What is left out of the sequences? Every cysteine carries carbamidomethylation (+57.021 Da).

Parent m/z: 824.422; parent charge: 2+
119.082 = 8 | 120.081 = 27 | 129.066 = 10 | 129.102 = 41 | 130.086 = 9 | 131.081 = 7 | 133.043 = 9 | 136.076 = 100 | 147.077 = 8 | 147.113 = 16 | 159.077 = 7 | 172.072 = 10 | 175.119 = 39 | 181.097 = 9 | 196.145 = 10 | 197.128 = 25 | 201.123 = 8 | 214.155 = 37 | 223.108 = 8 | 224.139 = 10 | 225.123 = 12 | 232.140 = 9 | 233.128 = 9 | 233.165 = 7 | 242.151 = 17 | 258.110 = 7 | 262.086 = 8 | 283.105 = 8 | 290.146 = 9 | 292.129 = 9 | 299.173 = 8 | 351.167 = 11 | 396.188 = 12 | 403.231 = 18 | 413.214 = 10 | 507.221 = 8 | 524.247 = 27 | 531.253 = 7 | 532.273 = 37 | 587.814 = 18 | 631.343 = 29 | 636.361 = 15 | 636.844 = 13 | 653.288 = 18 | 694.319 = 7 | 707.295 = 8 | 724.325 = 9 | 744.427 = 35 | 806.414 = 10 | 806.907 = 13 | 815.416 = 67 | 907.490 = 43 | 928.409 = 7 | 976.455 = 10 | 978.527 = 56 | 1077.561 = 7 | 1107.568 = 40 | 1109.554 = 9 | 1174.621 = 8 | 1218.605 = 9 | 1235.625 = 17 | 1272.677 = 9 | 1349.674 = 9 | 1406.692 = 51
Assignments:
175.119,y1 +R
290.146,y2 +D
403.231,y3 +I
532.273,y4 +E
631.343,y5 +V
744.427,y6 +L
907.490,y7 +Y
978.527,y8 +A
1107.568,y9 +E
1235.625,y10 +Q
1349.674,y11 +N
1406.692,y12 +G
242.151,b2 +QL
299.173,b3 +G
413.214,b4 +N
1218.605,y10-NH3
224.139,b2-H2O
225.123,b2-NH3
396.188,b4-NH3
524.247,b5-NH3
653.288,b6-NH3
724.325,b7-NH3
214.155,a2
815.416,prec-H2O²⁺
172.072,internal GN
258.110,internal QE
136.076,immonium Y
Interpretation: QLGNQEAYLVEIDR [0.99]
Chemical formula: C71H114N20O25
Calculated monoisotopic mass: 1646.8264 Da
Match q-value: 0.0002

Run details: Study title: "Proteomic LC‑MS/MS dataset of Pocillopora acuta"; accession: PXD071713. The sample under study is from Pocillopora acuta. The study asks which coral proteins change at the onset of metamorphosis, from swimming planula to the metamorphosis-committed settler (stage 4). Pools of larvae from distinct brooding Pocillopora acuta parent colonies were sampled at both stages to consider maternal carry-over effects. The sample: material: whole larvae (pool of 10); time: planula larva. The peptides come from proteins digested with trypsin. Mass spectrometer Q Exactive HF, fragmentation HCD.